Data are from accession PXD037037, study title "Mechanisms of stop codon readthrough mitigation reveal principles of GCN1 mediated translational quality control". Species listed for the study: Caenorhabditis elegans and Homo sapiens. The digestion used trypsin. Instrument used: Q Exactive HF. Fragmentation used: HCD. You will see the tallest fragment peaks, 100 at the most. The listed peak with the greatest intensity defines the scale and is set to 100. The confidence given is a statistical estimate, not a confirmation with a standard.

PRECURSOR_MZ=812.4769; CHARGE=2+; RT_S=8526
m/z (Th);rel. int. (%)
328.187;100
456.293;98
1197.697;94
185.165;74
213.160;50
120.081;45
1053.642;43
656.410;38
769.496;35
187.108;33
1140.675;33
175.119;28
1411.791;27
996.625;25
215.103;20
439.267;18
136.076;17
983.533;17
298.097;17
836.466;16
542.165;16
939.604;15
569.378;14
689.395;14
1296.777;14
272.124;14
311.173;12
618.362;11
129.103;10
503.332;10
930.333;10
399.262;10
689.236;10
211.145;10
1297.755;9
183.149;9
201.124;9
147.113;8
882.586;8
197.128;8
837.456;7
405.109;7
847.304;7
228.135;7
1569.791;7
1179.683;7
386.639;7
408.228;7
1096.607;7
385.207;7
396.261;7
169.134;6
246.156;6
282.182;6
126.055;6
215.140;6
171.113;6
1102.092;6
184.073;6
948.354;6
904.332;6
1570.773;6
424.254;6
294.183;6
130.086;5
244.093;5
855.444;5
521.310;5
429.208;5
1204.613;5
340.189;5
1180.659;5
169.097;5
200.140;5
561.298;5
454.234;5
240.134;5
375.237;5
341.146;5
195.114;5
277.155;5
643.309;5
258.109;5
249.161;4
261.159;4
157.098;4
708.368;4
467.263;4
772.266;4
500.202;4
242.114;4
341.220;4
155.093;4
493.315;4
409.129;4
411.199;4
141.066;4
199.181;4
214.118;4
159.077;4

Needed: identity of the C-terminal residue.
R (arginine).

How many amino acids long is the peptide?
17 amino acid residues.

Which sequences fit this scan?
  LVDVGSGGGLLSIPLAR, very high

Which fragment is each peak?
129.103 is internal-VG-CO | 157.098 is internal-VG | 171.113 is internal-GL | 175.119 is y(1) | 183.149 is internal-IP-CO | 185.165 is a(2) | 187.108 is internal-VD-CO | 201.124 is internal-LS | 211.145 is internal-IP | 213.160 is b(2) | 215.103 is internal-VD | 228.135 is internal-GGL | 246.156 is y(2) | 272.124 is internal-DVG | 282.182 is internal-PLA | 328.187 is b(3) | 341.220 is internal-GGLL | 439.267 is y(4)-NH3 | 456.293 is y(4) | 569.378 is y(5) | 656.410 is y(6) | 769.496 is y(7) | 882.586 is y(8) | 939.604 is y(9) | 996.625 is y(10) | 1053.642 is y(11) | 1140.675 is y(12) | 1179.683 is y(13)-H2O | 1180.659 is y(13)-NH3 | 1197.697 is y(13) | 1411.791 is y(15)

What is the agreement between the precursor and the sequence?
Referenced to the computed m/z of 812.4751, the error is +2.3 ppm.

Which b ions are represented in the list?
b2 and b3.